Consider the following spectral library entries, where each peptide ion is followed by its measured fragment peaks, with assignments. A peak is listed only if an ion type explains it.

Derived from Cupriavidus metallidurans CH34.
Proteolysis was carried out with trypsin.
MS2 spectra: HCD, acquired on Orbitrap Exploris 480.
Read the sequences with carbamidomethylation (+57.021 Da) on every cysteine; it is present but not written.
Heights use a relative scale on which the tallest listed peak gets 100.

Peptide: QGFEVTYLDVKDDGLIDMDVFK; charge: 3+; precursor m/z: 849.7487
186.088	42	b(2)
201.123	29	internal VT
277.118	98	internal FE
294.181	100	y(2)
316.129	40	b(3)-NH3
392.181	31	internal YLD
393.251	38	y(3)
445.172	62	b(4)-NH3
639.313	57	y(5)
645.292	32	b(6)-NH3
698.336	28	b(12)++
747.874	39	y(13)++
754.340	68	y(6)
867.440	33	y(7)
943.470	46	y(16)++
1035.481	57	b(9)-H2O
1037.514	47	y(9)
1134.564	39	b(10)-H2O
1152.540	40	b(10)
1267.582	64	y(11)
1395.693	45	b(12)
Probability correct: 99%

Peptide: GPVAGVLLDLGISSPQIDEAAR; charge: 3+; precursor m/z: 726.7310
155.082	27	b(2)
169.134	33	internal PV-CO
171.113	14	internal VA
173.128	19	internal IS-CO
175.119	41	y(1)
197.128	19	internal PV
201.124	27	internal IS
226.118	34	internal PQ
228.134	22	internal VAG
229.119	16	internal LD
254.150	17	b(3)
446.236	28	y(4)
450.231	48	y(8)++
561.266	21	y(5)
674.346	34	y(6)
802.410	19	y(7)
822.475	19	b(9)
899.456	100	y(8)
986.490	26	y(9)
1073.524	56	y(10)
1243.626	16	y(12)
Probability correct: 99%

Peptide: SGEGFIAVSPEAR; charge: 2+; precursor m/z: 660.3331
158.093	29	y(1)-NH3
175.118	44	y(1)
246.155	16	y(2)
274.104	21	b(3)
331.126	17	b(4)
472.253	26	y(4)
559.286	44	y(5)
658.355	36	y(6)
729.390	100	y(7)
842.473	67	y(8)
1046.562	19	y(10)
Probability correct: 99%